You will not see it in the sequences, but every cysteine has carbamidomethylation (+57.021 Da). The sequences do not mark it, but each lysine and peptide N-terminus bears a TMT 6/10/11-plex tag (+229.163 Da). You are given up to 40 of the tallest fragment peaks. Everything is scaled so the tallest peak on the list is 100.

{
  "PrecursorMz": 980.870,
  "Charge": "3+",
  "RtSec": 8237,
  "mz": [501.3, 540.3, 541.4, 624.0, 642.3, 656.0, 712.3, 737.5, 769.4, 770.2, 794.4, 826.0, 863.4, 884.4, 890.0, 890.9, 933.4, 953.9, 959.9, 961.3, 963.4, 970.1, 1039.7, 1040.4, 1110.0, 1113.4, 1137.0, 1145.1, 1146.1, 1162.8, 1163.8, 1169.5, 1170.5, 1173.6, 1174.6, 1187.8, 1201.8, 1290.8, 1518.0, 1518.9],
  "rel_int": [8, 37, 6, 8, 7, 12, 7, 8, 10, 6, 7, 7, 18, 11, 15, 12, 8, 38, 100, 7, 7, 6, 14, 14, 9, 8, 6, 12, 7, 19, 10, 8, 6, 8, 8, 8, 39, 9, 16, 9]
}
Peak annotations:
m/z 540.3: y5
m/z 863.4: y8
m/z 1162.8: y11
m/z 1290.8: y12
m/z 1518.0: y14
m/z 884.4: y16^2
m/z 501.3: b3
m/z 1173.6: b9
m/z 656.0: b10^2
m/z 712.3: b11^2
m/z 769.4: b12^2
m/z 826.0: b13^2
m/z 890.0: b14^2
m/z 1039.7: b17^2
m/z 541.4: y5+i
m/z 1163.8: y11+i
m/z 1518.9: y14+i
Best candidate: VGDIM(ox)LIADHINLQGQNPLIGPNPR (0.90)
Matched intensity: 39%
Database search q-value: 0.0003
From protein: Purine nucleoside phosphorylase (PAPYR_1748, A0ABQ8UR69)
Location: 131-155
Organism: Paratrimastix pyriformis
Measured neutral mass: 2939.588 Da
Stretches of unproven order: V1-D3, I4-D9, G15-N17, P18-I20, G21-R25

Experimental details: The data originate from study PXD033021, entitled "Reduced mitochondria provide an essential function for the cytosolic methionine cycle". This one is from Paratrimastix pyriformis. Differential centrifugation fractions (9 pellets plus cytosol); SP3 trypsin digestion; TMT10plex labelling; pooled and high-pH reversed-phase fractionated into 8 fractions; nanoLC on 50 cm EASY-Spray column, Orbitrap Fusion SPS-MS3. Recorded for this sample: material: cells; tmt channels: differential centrifugation subcellular fractions (LOPIT). The enzyme used for digestion was trypsin. Spectra were acquired by CID fragmentation; the instrument was Orbitrap Fusion. MS2 resolution: low (0.5 m/z tolerance).